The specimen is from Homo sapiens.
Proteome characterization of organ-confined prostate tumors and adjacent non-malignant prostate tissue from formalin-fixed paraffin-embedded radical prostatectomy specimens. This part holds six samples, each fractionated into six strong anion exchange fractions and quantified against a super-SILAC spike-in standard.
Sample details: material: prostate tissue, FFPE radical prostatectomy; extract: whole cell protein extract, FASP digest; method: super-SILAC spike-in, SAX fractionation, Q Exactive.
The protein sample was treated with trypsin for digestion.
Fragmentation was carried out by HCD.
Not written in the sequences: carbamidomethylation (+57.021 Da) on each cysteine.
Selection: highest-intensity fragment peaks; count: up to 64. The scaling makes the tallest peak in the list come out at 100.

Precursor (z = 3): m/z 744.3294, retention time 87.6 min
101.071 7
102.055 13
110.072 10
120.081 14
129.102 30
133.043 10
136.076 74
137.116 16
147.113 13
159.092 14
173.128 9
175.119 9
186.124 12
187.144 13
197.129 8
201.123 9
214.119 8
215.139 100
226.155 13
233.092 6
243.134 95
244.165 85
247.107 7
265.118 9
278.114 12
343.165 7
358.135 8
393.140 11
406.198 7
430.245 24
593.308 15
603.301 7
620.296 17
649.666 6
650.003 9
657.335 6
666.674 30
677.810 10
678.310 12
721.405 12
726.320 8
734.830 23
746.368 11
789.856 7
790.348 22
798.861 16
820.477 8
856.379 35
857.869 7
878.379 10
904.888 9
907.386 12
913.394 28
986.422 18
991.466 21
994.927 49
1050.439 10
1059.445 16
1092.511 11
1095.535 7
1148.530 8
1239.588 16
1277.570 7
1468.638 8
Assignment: IEYNDQNDGSCDVKYWPK, 99%
Mods: only the fixed ones; Precursor error: +1.2 ppm; Share of listed intensity explained: 75%; Protein: Filamin-B (FLNB, O75369); Protein's organism: Homo sapiens; Measured neutral mass: 2229.966 Da; Residues the ladder does not order: G9-S10, C11-D12
Annotated peaks: 101.071 -> imm. Q | 102.055 -> imm. E | 129.102 -> y1-H2O | 133.043 -> imm. C(cam) | 136.076 -> imm. Y | 147.113 -> y1 | 159.092 -> imm. W | 215.139 -> a2 | 226.155 -> y2-H2O | 243.134 -> b2 | 244.165 -> y2 | 278.114 -> int(YN) | 358.135 -> int(NDQ) | 393.140 -> int(YND) | 406.198 -> b3 | 430.245 -> y3 | 593.308 -> y4 | 620.296 -> y10++ | 677.810 -> y11++ | 678.310 -> y11++ isotope | 721.405 -> y5 | 726.320 -> y12-NH3++ | 734.830 -> y12++ | 789.856 -> y13-H2O++ | 790.348 -> y13-NH3++ | 798.861 -> y13++ | 820.477 -> y6 | 856.379 -> y14++ | 904.888 -> y15-NH3++ | 913.394 -> y15++ | 986.422 -> y16-NH3++ | 994.927 -> y16++ | 1050.439 -> y17-H2O++ | 1059.445 -> y17++ | 1095.535 -> y8 | 1239.588 -> y10